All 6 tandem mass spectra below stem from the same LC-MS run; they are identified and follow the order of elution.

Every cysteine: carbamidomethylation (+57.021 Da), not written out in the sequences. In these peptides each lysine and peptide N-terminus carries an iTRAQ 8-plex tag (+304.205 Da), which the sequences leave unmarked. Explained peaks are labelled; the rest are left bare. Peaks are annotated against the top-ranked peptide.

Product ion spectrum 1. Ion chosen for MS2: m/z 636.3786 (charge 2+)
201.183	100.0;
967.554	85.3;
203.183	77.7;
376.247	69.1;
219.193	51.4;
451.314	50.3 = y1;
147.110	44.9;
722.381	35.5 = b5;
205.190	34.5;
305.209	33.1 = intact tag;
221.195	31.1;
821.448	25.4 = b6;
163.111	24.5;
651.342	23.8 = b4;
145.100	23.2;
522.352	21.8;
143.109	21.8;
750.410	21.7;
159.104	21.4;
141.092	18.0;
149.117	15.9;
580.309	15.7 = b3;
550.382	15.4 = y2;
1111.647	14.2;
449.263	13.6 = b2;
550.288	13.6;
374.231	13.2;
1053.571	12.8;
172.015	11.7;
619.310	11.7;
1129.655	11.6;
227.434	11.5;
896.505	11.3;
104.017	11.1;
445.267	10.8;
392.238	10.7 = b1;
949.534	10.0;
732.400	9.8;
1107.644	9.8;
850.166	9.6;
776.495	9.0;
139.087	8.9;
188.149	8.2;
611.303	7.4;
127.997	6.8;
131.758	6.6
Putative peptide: SGMAAVK (prob. 99%)
Precursor neutral mass: 1270.743 Da

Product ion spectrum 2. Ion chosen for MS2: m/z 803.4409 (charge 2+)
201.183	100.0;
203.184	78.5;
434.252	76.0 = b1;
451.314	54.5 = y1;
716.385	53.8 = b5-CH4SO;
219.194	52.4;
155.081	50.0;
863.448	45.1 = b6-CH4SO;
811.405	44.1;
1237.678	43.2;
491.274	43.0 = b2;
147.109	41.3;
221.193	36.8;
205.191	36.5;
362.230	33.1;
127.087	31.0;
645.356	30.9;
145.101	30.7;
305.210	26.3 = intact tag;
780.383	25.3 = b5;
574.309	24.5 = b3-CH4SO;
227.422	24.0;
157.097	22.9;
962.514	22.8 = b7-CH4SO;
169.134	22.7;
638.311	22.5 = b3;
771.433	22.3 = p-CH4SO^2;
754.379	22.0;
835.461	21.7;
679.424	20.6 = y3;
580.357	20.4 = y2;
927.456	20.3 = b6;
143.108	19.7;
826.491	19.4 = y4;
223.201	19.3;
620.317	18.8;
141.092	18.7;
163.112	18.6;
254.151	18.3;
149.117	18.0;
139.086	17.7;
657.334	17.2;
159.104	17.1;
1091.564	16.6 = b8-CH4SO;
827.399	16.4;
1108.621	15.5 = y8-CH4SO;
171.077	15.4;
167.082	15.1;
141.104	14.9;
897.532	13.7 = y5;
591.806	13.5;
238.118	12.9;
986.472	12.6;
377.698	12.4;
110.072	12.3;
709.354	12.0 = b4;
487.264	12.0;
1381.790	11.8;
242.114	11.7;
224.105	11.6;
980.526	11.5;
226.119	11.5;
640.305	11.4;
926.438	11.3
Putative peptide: EGM[+15.9949]AAFVEK (prob. 99%)
Precursor neutral mass: 1604.867 Da

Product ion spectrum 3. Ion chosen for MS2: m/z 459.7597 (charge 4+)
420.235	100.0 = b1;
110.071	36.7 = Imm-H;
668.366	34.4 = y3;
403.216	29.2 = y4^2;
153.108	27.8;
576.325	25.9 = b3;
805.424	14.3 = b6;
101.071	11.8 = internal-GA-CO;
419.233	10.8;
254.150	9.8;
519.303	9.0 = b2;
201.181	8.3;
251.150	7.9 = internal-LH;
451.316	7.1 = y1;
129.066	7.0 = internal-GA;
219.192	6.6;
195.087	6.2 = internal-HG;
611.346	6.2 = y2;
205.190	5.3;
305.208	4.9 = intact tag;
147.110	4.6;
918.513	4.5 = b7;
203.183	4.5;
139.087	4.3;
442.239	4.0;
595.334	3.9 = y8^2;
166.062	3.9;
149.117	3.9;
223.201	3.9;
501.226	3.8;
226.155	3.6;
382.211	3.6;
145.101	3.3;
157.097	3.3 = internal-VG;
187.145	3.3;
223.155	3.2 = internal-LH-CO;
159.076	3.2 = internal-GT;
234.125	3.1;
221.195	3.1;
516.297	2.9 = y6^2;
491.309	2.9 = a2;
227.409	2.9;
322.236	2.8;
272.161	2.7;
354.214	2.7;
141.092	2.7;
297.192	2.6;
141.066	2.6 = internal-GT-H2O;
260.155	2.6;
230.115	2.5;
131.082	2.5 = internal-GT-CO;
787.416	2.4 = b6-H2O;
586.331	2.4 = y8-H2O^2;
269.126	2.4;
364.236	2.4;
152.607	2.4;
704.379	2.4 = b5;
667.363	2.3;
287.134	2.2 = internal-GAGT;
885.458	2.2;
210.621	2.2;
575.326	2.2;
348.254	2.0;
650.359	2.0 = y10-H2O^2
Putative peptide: DVGAGTLLHGCK (prob. 99%)
Protein: Cytosolic non-specific dipeptidase (CNDP2, A0A8C2XXH2); Precursor neutral mass: 1835.010 Da

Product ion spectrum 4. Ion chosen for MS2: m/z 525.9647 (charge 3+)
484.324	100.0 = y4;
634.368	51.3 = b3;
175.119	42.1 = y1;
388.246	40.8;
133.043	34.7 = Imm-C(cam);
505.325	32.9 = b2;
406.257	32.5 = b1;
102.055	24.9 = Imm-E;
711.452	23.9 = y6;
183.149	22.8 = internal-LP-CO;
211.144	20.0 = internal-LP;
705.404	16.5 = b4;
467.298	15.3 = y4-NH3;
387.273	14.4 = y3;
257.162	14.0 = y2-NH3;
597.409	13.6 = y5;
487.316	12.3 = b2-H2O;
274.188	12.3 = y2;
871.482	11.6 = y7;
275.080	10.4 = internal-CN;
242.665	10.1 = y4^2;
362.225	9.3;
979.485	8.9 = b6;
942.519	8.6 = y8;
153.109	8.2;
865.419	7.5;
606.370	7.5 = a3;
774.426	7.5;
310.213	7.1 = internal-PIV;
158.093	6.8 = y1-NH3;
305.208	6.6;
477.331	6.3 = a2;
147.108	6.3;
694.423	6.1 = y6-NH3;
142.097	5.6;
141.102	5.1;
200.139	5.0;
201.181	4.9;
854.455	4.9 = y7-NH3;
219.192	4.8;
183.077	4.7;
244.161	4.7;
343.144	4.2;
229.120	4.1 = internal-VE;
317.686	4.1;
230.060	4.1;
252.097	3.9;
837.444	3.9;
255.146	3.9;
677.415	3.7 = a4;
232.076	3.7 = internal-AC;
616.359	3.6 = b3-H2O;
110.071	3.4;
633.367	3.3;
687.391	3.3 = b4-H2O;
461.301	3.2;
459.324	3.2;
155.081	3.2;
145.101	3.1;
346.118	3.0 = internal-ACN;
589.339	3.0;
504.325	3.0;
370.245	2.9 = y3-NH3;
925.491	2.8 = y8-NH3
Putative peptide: TVEACNLPIVR (prob. 99%)
Protein: Protein AMBP (AMBP, A0A8C2QU99); Precursor neutral mass: 1574.872 Da

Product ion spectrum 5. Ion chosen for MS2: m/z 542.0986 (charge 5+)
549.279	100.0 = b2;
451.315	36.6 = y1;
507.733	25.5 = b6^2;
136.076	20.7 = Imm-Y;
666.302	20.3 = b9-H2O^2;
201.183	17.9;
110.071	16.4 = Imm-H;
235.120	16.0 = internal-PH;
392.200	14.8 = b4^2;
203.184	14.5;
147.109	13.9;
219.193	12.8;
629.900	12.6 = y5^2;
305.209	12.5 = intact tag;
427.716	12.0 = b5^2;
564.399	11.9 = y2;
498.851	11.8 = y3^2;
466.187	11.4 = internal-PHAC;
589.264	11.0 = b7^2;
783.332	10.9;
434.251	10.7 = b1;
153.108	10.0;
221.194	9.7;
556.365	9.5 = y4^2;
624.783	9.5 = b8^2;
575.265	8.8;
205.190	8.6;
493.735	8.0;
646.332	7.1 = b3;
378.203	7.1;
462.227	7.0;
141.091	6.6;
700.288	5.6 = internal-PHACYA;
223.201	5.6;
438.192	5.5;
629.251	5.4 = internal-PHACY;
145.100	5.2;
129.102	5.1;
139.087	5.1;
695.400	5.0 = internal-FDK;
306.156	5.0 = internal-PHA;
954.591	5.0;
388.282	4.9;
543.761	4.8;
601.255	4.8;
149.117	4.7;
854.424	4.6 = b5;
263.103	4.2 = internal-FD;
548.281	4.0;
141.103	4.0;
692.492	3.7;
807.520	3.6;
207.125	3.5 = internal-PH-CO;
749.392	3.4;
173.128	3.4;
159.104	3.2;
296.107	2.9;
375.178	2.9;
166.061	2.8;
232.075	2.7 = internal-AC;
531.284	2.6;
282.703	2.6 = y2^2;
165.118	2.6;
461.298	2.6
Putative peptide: EDPHACYATVFDKLK (prob. 99%)
Precursor neutral mass: 2705.457 Da

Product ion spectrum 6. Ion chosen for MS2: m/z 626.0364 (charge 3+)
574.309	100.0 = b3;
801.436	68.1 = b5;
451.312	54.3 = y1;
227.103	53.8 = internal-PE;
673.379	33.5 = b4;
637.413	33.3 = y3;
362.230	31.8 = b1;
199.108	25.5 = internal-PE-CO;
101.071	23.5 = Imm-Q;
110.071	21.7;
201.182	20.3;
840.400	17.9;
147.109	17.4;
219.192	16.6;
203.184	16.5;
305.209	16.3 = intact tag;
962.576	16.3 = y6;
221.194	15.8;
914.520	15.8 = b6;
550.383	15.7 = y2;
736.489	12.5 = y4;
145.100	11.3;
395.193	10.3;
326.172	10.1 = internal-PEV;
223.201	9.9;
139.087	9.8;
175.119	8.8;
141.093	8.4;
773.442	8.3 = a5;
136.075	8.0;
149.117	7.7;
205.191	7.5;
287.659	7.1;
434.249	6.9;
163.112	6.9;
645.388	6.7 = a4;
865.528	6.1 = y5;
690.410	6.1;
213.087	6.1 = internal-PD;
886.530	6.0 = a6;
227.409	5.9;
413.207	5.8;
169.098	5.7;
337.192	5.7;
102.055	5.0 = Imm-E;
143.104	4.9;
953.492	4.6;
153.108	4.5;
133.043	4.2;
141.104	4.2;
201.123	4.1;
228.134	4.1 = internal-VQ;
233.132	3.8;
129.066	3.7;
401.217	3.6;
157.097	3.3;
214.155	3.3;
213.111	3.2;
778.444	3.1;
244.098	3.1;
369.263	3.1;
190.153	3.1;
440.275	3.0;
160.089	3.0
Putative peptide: GPDVQLPEVSVK (prob. 99%)
Precursor neutral mass: 1875.087 Da

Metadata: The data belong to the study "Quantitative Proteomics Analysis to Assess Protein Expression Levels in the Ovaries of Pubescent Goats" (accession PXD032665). The sample was taken from Capra hircus. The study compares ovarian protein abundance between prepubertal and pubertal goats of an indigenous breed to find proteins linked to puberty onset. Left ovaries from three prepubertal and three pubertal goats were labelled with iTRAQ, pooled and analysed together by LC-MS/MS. Sample details: strain: Anhui white goat; material: ovary; itraq mix: prepubertal and pubertal ovaries. The proteins underwent trypsin digestion. Spectrometer: Q Exactive HF.